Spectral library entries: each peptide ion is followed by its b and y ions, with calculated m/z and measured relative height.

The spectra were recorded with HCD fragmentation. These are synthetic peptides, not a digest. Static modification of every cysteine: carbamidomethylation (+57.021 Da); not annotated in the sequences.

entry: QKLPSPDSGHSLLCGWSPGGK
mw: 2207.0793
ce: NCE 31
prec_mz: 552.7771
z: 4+
MZ: [147.1128, 179.6079, 204.1343, 223.1239, 257.1608, 261.1557, 316.1635, 358.2085, 370.2449, 424.6896, 427.2243, 445.2405, 454.2455, 481.2317, 552.2596, 554.3297, 567.7805, 624.3226, 631.3198, 649.8192, 680.8646, 688.3413, 721.8459, 779.3594, 789.3907, 827.8857, 848.3719, 871.4017, 919.9282, 961.4560, 1074.5400, 1161.5721, 1951.9331]
ab: [8, 6, 11, 3, 3, 16, 2, 100, 14, 14, 9, 60, 3, 3, 8, 5, 5, 5, 16, 4, 9, 58, 8, 12, 11, 12, 44, 3, 3, 14, 3, 5, 2]
assignment: ["y1", "y4^2", "y2", "y5^2", "b2", "y3", "y6^2", "y4", "b3", "y8^2", "b8^2", "y5", "b13^3", "y9^2", "y16^3", "b5", "b11^2", "b12^2", "y6", "y12^2", "b13^2", "y7", "y14^2", "y15^2", "b15^2", "y16^2", "y8", "y17^2", "y18^2", "y9", "y10", "y11", "y19"]

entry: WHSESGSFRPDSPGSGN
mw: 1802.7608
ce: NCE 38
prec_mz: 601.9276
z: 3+
MZ: [133.0608, 190.0822, 277.1143, 324.1455, 411.1775, 431.1885, 518.2205, 537.7412, 540.2201, 627.2521, 643.7811, 687.2971, 697.3026, 764.3342, 771.3057, 1074.4752, 1264.5553]
ab: [81, 25, 7, 100, 8, 14, 3, 2, 3, 1, 8, 16, 2, 5, 2, 2, 3]
assignment: ["y1", "y2", "y3", "b2", "b3", "y5", "y6", "b9^2", "b4", "b5", "b11^2", "b12^2", "y14^2", "b14^2", "b7", "b9", "y13"]

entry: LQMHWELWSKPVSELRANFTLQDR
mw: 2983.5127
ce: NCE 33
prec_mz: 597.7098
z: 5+
MZ: [175.1190, 242.1499, 266.1479, 290.1459, 348.6679, 373.1904, 374.2001, 413.1892, 418.2045, 447.2254, 447.2274, 510.2493, 531.2885, 549.2934, 560.7965, 562.7709, 591.9917, 617.3386, 621.0024, 632.3362, 681.8599, 683.0288, 718.8608, 720.7235, 725.3759, 736.0457, 763.7377, 774.9101, 779.4046, 785.0685, 823.4365, 825.3712, 825.7642, 871.4504, 887.4839, 930.9999, 938.4553, 964.4847, 1024.0397, 1124.5345, 1145.1029, 1211.5667]
ab: [12, 9, 1, 4, 1, 1, 1, 3, 17, 1, 1, 3, 15, 13, 1, 1, 3, 12, 1, 3, 4, 6, 3, 5, 33, 6, 5, 14, 2, 3, 100, 8, 6, 5, 5, 11, 5, 2, 3, 1, 1, 2]
assignment: ["y1", "b2", "y4^2", "y2", "b5^2", "b3", "y9^3", "b6^2", "y3", "b10^3", "y7^2", "b4", "y4", "y14^3", "y9^2", "b8^2", "y15^3", "y10^2", "y16^3", "y5", "y11^2", "y17^3", "b11^2", "y18^3", "y12^2", "b18^3", "y19^3", "y13^2", "y6", "b19^3", "y14^2", "b6", "y20^3", "y21^3", "y15^2", "y16^2", "b7", "y8", "y17^2", "b8", "y19^2", "b9"]

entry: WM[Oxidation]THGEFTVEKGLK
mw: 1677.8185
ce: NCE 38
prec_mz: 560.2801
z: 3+
MZ: [147.1128, 260.1969, 286.6179, 315.1287, 317.2183, 334.1220, 337.2158, 379.6500, 445.3133, 572.2286, 574.3559, 622.8353, 673.4243, 746.8768, 758.2927, 774.4720, 905.3610, 921.5404, 1050.5830, 1107.6045, 1244.6633]
ab: [89, 17, 7, 7, 100, 11, 8, 8, 73, 17, 97, 38, 69, 11, 17, 58, 8, 16, 11, 32, 5]
assignment: ["y1", "y2", "b4^2", "b5^2", "y3", "b2", "y6^2", "b6^2", "y4", "b4", "y5", "y11^2", "y6", "y13^2", "b6", "y7", "b7", "y8", "y9", "y10", "y11"]

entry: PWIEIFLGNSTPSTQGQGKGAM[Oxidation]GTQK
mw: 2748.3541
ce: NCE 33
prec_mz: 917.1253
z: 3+
MZ: [147.1128, 275.1714, 284.1393, 397.2234, 433.2405, 447.2291, 526.2660, 580.2759, 639.3501, 651.3130, 654.3223, 708.3345, 746.3646, 786.4185, 796.8885, 836.4294, 840.4045, 893.4509, 897.4260, 899.5026, 925.9367, 982.4787, 1056.0129, 1078.5310, 1112.5549, 1157.5990, 1206.5896, 1307.6372, 1394.6693, 1491.7220, 1592.7697]
ab: [4, 2, 100, 30, 8, 2, 55, 4, 21, 3, 4, 11, 25, 12, 6, 2, 6, 11, 4, 5, 10, 5, 8, 12, 3, 2, 4, 3, 2, 18, 2]
assignment: ["y1", "y2", "b2", "b3", "y4", "y9^2", "b4", "y5", "b5", "y6", "y13^2", "y7", "y15^2", "b6", "y16^2", "y8", "y17^2", "y9", "y18^2", "b7", "y19^2", "y20^2", "y21^2", "y11", "y22^2", "b10", "y12", "y13", "y14", "y15", "y16"]